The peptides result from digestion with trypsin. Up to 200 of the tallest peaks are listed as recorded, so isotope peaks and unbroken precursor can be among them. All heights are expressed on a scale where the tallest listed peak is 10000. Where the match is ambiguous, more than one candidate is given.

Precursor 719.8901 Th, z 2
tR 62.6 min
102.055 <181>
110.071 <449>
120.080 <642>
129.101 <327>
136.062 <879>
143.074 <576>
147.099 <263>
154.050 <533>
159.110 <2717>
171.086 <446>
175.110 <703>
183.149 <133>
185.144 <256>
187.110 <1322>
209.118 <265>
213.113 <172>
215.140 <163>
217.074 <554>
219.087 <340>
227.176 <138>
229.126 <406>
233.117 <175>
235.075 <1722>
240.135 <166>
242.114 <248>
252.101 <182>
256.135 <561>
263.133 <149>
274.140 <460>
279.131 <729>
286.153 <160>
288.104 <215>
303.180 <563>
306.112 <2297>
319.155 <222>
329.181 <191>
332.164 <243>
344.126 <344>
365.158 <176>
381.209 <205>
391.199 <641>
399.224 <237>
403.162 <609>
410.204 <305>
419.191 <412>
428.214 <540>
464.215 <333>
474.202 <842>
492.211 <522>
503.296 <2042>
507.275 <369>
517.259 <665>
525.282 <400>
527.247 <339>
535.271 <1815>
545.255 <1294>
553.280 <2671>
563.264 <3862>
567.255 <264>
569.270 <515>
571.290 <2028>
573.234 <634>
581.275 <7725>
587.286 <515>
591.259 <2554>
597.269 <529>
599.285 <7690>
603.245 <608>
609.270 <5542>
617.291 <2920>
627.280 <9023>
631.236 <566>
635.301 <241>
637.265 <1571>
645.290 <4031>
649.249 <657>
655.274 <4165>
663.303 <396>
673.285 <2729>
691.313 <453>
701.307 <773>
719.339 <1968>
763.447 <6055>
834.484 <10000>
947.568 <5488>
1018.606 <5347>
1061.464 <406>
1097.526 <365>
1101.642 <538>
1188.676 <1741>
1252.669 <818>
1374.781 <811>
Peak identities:
  303.180 y3 +GAR
  503.296 y5 +SL
  763.447 y7 +FL
  834.484 y8 +A
  947.568 y9 +L
  1018.606 y10 +A
  1252.669 y12 +SM[Oxidation]
  187.110 b2 +SV
  274.140 b3 +S
  492.211 b5 +M[Oxidation]A
  229.126 y2-NH3
  286.153 y3-NH3
  1101.642 y11-CH4SO
  1188.676 y12-CH4SO
  403.162 b4-H2O
  428.214 b5-CH4SO
  474.202 b5-H2O
  587.286 b6-H2O
  159.110 a2
  464.215 a5
  288.104 SM[Oxidation]A-H2O internal
  306.112 SM[Oxidation]A internal
  329.181 SLGA internal
  332.164 M[Oxidation]AL internal
  120.080 F immonium
Proposed peptides:
#1 SVSM[Oxidation]ALAFLSLGAR (99%)
Calculated mass: 1437.7650 Da
Bonds covered: 8 of 13
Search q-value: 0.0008
Stretches of unproven order: S1-V2, F8-L9, S10-L11, G12-R14